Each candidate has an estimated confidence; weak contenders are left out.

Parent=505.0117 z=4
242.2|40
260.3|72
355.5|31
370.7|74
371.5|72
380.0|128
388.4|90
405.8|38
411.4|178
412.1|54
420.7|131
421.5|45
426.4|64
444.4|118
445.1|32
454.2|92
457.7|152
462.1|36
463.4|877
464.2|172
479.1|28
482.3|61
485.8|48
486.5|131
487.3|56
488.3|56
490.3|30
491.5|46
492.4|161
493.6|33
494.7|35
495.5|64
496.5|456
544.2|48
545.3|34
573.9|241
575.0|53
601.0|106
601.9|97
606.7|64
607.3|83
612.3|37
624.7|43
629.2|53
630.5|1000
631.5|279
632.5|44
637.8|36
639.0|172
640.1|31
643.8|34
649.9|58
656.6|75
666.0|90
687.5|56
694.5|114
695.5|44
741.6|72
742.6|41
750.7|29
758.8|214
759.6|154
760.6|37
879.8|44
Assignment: [Carbamidomethyl]-AQKDEEKMEIQEIQLK
Reliability: outside chance
Runners-up: AQKD[Carbamidomethyl]EEKMEIQEIQLK - outside chance; AQKDE[Carbamidomethyl]EKMEIQEIQLK - outside chance
Measured neutral mass: 2016.018 Da
Peaks accounted for for the first candidate: 260.3 = y2, 380.0 = b6²⁺ or y6²⁺, 388.4 = y3, 420.7 = b10³⁺ or y10³⁺, 463.4 = b11³⁺, 573.9 = b9²⁺, 694.5 = b11²⁺, 758.8 = y6, 879.8 = b14²⁺

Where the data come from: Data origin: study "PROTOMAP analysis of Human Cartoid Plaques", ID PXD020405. The sample was obtained from Homo sapiens. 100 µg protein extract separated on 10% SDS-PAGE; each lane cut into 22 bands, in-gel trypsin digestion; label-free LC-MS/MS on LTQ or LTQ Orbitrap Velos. Recorded for this sample: material: carotid atherosclerotic plaque tissue; clinical group: carotid atherosclerosis; method: SDS-PAGE in-gel tryptic digest, label-free LC-MS/MS; fraction: gel band 14. Enzyme used for proteolysis: trypsin. Ion dissociation was performed by CID. MS2 resolution: low (0.5 m/z tolerance).